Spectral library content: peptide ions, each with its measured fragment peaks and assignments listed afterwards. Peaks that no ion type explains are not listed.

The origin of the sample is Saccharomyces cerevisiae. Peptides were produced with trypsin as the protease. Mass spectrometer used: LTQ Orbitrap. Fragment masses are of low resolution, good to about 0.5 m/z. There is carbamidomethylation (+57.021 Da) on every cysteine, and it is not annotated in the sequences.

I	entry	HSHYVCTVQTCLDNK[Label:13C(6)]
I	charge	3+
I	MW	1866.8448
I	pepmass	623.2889
Product m/z | I(rel) | annotation
443.11 | 299 | b7++ or y7++
492.95 | 980 | b8++
556.97 | 665 | b9++
607.52 | 999 | b10++
655.39 | 157 | y5+
756.39 | 451 | y6+
867.42 | 300 | y7-NH3+ or b7-H2O+
884.47 | 578 | y7+
983.57 | 104 | y8+
984.41 | 139 | b8+
985.40 | 74 | b8+ 13C
Est. probability: 0.99

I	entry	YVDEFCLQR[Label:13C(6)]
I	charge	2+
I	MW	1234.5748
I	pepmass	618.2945
Product m/z | I(rel) | annotation
235.10 | 195 | a2+
245.24 | 28 | b2-H2O+
263.11 | 143 | b2+
378.24 | 57 | b3+
422.31 | 83 | y3+
507.21 | 74 | b4+
565.38 | 21 | y4-NH3+
582.41 | 305 | y4+
609.52 | 224 | prec-H2O++
654.37 | 50 | b5+
729.39 | 276 | y5+
858.59 | 124 | y6+
955.46 | 35 | y7-H2O+
973.54 | 999 | y7+
1072.62 | 31 | y8+
Est. probability: 0.99

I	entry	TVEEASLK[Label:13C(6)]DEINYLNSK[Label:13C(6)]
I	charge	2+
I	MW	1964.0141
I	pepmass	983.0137
Product m/z | I(rel) | annotation
330.25 | 123 | b3+
467.40 | 187 | y4+
612.41 | 44 | y5-H2O+
630.46 | 142 | y5+
718.44 | 185 | y12++
727.46 | 96 | y6-NH3+
744.60 | 373 | y6+
745.49 | 35 | y6+ 13C
753.87 | 166 | y13++
818.46 | 409 | y14++
857.50 | 266 | y7+
864.44 | 46 | b8+
874.28 | 257 | y15-H2O++
882.91 | 861 | y15++
932.65 | 73 | y16++
969.73 | 29 | y8-NH3+
973.98 | 511 | prec-H2O++
1083.74 | 44 | y9-H2O+
1084.66 | 119 | y9-NH3+
1085.63 | 35 | y9-NH3+ 13C
1101.66 | 999 | y9+
1102.69 | 282 | y9+ 13C
1108.66 | 123 | b10+
1109.77 | 32 | b10+ 13C
1221.64 | 240 | b11+
1222.59 | 35 | b11+ 13C
1335.92 | 114 | b12+
1348.96 | 264 | y11+
1349.90 | 137 | y11+ 13C
1435.86 | 435 | y12+
1436.89 | 75 | y12+ 13C
1498.89 | 257 | b13+
1506.83 | 165 | y13+
1507.85 | 41 | y13+ 13C
1635.94 | 38 | y14+
1637.01 | 32 | y14+ 13C
Est. probability: 0.99

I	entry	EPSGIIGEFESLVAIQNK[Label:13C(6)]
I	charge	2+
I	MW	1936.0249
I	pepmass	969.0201
Product m/z | I(rel) | annotation
353.01 | 147 | b4-H2O+
354.19 | 29 | b4-H2O+ 13C
371.27 | 106 | b4+
466.22 | 416 | b5-H2O+
579.30 | 421 | y5+
597.31 | 31 | b6+
636.43 | 64 | b7-H2O+
765.40 | 199 | b8-H2O+
766.40 | 38 | b8-H2O+ 13C
783.43 | 126 | b8+
878.58 | 172 | y8+
930.50 | 67 | b9+
960.04 | 30 | prec-H2O++
1007.51 | 208 | y9+
1059.35 | 49 | b10+
1128.59 | 37 | b11-H2O+
1154.54 | 544 | y10+
1155.57 | 126 | y10+ 13C
1322.70 | 72 | y12-H2O+
1340.70 | 999 | y12+
1341.77 | 67 | y12+ 13C
1435.68 | 80 | y13-H2O+
1453.61 | 495 | y13+
1454.74 | 51 | y13+ 13C
Est. probability: 0.95

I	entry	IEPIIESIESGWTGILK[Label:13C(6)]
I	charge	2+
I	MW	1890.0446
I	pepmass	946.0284
Product m/z | I(rel) | annotation
340.21 | 36 | b3+
453.33 | 66 | b4+
537.47 | 158 | y5+
566.34 | 37 | b5+
695.39 | 77 | b6+
723.52 | 84 | y6+
780.53 | 238 | y7+
781.52 | 94 | y7+ 13C
816.08 | 176 | y15-H2O++
825.10 | 999 | y15++
849.43 | 24 | y8-H2O+
867.50 | 260 | y8+
868.48 | 81 | y8+ 13C
895.33 | 184 | b8+
978.39 | 62 | y9-H2O+
979.56 | 26 | y9-H2O+ 13C
996.50 | 345 | y9+
997.43 | 114 | y9+ 13C
1006.32 | 41 | b9-H2O+
1024.40 | 190 | b9+
1025.49 | 41 | b9+ 13C
1093.47 | 64 | b10-H2O+
1109.43 | 113 | y10+
1110.52 | 30 | y10+ 13C
1111.51 | 132 | b10+
1112.59 | 38 | b10+ 13C
1150.34 | 31 | b11-H2O+
1168.49 | 46 | b11+
1196.64 | 201 | y11+
1197.72 | 45 | y11+ 13C
1325.60 | 123 | y12+
1326.72 | 60 | y12+ 13C
1354.52 | 144 | b12+
1437.47 | 53 | b13-H2O+
1438.65 | 110 | y13+
1439.69 | 27 | y13+ 13C
1455.49 | 99 | b13+
1456.63 | 36 | b13+ 13C
1607.70 | 39 | b15-H2O+
1608.58 | 28 | b15-H2O+ 13C
1625.63 | 162 | b15+
1626.69 | 52 | b15+ 13C
Est. probability: 0.99